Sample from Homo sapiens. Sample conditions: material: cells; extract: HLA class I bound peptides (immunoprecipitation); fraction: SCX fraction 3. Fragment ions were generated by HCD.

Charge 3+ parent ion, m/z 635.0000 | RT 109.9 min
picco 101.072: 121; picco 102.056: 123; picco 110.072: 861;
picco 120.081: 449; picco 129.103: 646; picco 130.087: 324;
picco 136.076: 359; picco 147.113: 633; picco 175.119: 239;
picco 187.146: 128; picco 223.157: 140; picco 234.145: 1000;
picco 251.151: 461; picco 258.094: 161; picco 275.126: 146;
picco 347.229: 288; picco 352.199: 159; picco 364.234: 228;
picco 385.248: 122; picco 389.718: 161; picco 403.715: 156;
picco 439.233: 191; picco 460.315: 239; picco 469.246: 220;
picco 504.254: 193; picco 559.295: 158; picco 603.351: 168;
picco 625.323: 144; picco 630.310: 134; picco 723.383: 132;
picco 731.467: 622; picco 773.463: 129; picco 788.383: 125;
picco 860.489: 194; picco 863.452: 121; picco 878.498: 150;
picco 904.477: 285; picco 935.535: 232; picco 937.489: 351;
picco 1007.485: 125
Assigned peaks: 110.07 [H immonium]; 129.10 [y1-H2O]; 130.09 [y1-NH3]; 147.11 [y1]; 187.15 [a2]; 234.15 [y2]; 347.23 [y3]; 352.20 [b3]; 385.25 [int GTLL]; 403.72 [b9-H2O 2+]; 439.23 [b4]; 460.32 [y4]; 504.25 [b12-H2O 2+]; 723.38 [b8]; 731.47 [y7]; 860.49 [y8-H2O]; 863.45 [b10-H2O]; 878.50 [y8]; 935.54 [y9]; 1007.49 [b12-H2O]
Best candidate: LTHSLGGGTGSGM[Oxidation]GTLLLSK
Assignment confidence: low
Next best: LTHSLGGGTGSGM[Oxidation]GTLLISK [low]
Measured neutral mass: 1901.978 Da